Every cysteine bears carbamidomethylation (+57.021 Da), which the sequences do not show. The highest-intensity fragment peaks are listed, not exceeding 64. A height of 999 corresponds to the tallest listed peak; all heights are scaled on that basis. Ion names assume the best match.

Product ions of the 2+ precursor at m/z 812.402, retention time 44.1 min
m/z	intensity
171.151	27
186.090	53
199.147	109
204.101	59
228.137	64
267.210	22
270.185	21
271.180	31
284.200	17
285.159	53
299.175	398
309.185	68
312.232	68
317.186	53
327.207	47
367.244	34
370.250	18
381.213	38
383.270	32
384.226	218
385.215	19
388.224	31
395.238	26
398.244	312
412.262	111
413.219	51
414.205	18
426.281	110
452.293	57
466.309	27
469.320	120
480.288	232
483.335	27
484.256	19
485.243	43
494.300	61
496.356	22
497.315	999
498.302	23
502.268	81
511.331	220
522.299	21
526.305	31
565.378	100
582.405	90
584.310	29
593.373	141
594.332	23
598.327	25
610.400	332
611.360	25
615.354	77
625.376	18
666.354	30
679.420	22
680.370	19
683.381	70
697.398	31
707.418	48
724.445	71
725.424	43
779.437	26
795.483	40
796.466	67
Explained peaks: no ion series assigned
ID: LGTGGTMMMHYSPLK (prob. 0.60); alternatively other (prob. 0.40)

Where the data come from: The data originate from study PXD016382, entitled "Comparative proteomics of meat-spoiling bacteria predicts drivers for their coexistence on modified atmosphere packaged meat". Sample conditions: material: bacterial cells; medium: meat simulation medium; time: exponential growth phase. The enzyme used for digestion was trypsin. The spectra come from Q Exactive HF-X, and fragmentation was by HCD.